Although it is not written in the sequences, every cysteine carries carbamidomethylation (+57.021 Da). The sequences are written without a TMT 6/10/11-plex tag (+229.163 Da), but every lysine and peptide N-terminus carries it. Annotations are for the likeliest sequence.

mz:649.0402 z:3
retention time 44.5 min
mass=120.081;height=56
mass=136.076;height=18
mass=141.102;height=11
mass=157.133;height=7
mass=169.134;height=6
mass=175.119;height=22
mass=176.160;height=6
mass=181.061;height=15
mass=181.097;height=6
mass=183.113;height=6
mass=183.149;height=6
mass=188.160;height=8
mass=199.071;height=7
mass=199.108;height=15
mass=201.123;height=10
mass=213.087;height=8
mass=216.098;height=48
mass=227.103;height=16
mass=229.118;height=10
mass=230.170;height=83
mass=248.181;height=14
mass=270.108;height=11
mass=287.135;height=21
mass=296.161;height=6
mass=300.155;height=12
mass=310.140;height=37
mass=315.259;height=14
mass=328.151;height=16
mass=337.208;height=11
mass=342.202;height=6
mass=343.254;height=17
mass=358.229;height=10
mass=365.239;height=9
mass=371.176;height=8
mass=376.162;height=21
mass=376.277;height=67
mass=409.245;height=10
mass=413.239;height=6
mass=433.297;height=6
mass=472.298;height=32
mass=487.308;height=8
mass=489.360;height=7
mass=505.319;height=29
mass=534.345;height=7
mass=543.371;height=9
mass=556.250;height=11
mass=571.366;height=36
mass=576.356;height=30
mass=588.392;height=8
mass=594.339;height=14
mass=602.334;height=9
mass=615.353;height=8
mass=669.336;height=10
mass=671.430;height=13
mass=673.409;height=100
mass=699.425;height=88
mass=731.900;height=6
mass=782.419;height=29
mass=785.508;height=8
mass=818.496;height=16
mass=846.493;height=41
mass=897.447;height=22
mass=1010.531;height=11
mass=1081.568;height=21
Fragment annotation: 673.409: y4; 699.425: b4; 230.170: cleaved tag; 376.277: y1; 120.081: immonium F; 846.493: b5; 310.140: PET-H2O internal; 571.366: b3; 472.298: b2; 576.356: y3; 505.319: y2; 343.254: b1; 818.496: a5; 227.103: PE internal; 328.151: PET internal; 199.108: PE-CO internal; 315.259: a1; 671.430: a4; 337.208: y4^2+; 229.118: EV internal; 201.123: TV internal; 543.371: a3; 487.308: y2-H2O; 183.113: TV-H2O internal
Assignment: IEVQFPETVPAEK [99%]
Modified residues: only the fixed ones
Molecular formula: C84[13C]8H147N17[15N]2O26
Mass error: +0.7 ppm
Bond coverage: 9 of 12
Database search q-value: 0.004
Observed mass: 1944.099 Da
Order taken from the database: P6-V9

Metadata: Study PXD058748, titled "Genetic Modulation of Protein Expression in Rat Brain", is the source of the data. The sample derives from Rattus norvegicus. Protein digestion was performed with trypsin. Fragmentation: HCD; instrument: Orbitrap Fusion.